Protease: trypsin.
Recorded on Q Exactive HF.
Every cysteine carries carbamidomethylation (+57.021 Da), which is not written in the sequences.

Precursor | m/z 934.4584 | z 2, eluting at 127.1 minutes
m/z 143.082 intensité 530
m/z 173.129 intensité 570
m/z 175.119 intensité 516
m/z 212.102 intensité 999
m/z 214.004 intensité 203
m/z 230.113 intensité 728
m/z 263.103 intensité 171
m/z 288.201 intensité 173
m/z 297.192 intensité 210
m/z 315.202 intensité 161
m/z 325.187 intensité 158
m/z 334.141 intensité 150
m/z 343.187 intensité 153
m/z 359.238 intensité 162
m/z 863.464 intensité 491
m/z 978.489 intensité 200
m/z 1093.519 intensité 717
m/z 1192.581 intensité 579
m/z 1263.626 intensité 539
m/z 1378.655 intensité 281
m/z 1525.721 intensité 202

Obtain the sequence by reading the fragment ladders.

Precursor record: m/z 934.4584 | charge 2+ | neutral mass 1866.902 Da.

y series, reading in from the C-terminus, initial value water plus a proton (19.018):
y1 175.119: +156.101 = R
y2 288.201: +113.082 = L/I
y3 359.238: +71.037 = A
y ion 863.464: +504.226 = a gap that this step does not resolve
y ion 978.489: +115.025 = D
y ion 1093.519: +115.030 = D
y ion 1192.581: +99.062 = V
y ion 1263.626: +71.045 = A
y ion 1378.655: +115.029 = D
y ion 1525.721: +147.066 = F
Interval from the last y ion to the full peptide (MH+): 342.19 = a gap consistent with R + W

The b ions, taken from the N-terminus, build up from a proton (1.007):
b2 143.082: +142.075 = perhaps A + A
b3 230.113: +87.031 = S

Given the precursor mass, the b ion at 230.113 and the y ion at 1525.721 break bonds that are 113.08 apart: L/I

Together the steps give {142.075}SLFDAVDD{504.226}ALR, with each open stretch written as its mass. Mass does not tell L from I, so L stands for either.

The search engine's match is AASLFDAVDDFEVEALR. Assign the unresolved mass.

142.075 = AA (calculated 142.074)
504.226 = FEVE (calculated 504.222)
The peptide's calculated mass is 1866.900 Da.

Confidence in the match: 99%
Annotated peaks:
ion	m/z
y1 +R	175.119
y2 +L	288.201
y3 +A	359.238
y7	863.464
y8 +D	978.489
y9 +D	1093.519
y10 +V	1192.581
y11 +A	1263.626
y12 +D	1378.655
y13 +F	1525.721
b2 +AA	143.082
b3 +S	230.113
b3-H2O	212.102
b4-H2O	325.187
int. FD	263.103
int. FDA	334.141